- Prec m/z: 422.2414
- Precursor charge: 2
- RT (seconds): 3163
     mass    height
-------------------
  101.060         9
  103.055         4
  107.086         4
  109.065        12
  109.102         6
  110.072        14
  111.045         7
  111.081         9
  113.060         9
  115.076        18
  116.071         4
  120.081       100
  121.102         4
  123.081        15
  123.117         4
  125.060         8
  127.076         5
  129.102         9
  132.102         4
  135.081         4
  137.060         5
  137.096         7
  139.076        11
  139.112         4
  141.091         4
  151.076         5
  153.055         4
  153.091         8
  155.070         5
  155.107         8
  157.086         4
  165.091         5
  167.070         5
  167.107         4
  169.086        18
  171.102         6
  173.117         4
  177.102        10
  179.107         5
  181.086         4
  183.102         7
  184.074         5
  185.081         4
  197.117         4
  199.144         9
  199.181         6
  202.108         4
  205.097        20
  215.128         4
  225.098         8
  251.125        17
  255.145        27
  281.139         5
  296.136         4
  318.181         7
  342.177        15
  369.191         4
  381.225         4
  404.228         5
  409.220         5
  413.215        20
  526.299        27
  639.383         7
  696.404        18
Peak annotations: y2+ +HV 255.15; y3+ +S 342.18; y4+ +A 413.22; y5+ +L 526.30; y6+ +I 639.38; y7+ +G 696.40; b2+ +FG 205.10; b3+ +I 318.18; a2+ 177.10; internal-SH 225.10; internal-ASH 296.14; internal-LASH 409.22; imm H 110.07; imm F 120.08
Peptide matches: {"FGILASHV": 0.99}
Elemental formula: C40H62N10O10; Mass error: +3.8 ppm; Matched intensity: 46%; Organism: Mus musculus; Observed mass: 842.468 Da

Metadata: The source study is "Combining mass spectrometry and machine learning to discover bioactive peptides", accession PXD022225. Sample: Mus musculus. Peptidome map of seven metabolically active mouse tissues (liver, muscle, ileum, brain, pancreas, epididymal and subcutaneous fat) from four diabetes-research mouse groups: leptin receptor-deficient db/db versus db/+ on C57BL/KS, and C57BL/6J on low-fat versus high-fat diet, with 12 animals per group. The data were used to train a machine learning model that ranks candidate bioactive peptides, some of which were then tested for function. Heat-stabilized tissue extracted with 0.5% acetic acid or 6 M urea, 10 kDa MWCO filtration, C8 StageTips, no reduction/alkylation; nano-LC C18 160 min gradient on Q Exactive/QE HF, top6 HCD DDA. Experimental condition: material: brain; strain: C57BL/KS; genotype: Lepr db/+; health: lean control; time: age 15 weeks. Prep note: protease digestion skipped. The experiment used HCD for fragmentation.